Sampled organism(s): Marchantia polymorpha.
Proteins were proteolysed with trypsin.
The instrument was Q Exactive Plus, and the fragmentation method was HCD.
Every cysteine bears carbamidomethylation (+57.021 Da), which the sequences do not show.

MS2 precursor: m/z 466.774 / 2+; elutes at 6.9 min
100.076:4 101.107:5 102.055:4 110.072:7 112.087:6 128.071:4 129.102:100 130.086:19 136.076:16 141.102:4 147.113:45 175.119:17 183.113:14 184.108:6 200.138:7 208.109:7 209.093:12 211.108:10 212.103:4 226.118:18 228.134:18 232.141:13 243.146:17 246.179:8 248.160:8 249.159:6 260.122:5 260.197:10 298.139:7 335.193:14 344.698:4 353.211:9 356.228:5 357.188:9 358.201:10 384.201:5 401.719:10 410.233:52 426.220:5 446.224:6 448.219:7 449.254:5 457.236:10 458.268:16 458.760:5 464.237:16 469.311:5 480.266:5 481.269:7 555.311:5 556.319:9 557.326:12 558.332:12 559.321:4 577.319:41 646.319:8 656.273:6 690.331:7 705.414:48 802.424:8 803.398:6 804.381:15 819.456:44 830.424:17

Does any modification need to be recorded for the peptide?
No, there is none to report.

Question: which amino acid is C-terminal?
K, lysine.

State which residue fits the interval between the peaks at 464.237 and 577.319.
Gap 113.082: leucine or isoleucine (L/I), residue mass 113.084.

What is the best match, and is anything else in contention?
INKLESTK (almost certain, 99%)

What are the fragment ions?
129.102: y1-H2O, 410.233: y7++, 705.414: y6, 147.113: y1, 819.456: y7, 577.319: y5, 130.086: y1-NH3, 228.134: b2, 243.146: int. NK, 464.237: y4, 335.193: y3, 401.719: y7-NH3++, 211.108: b2-NH3, 353.211: y6++, 802.424: y7-NH3, 248.160: y2, 200.138: a2, 446.224: y4-H2O, 356.228: b3, 101.107: immonium K, 469.311: b4, 344.698: y6-NH3++, 102.055: immonium E

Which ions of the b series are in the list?
b2, b3 and b4.

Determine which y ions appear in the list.
y1, y2, y3, y4, y5, y6 and y7.

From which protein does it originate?
ABC transporter E family member 2 (AXG93_242s1020, A0A176VNR2), residues 583 to 590.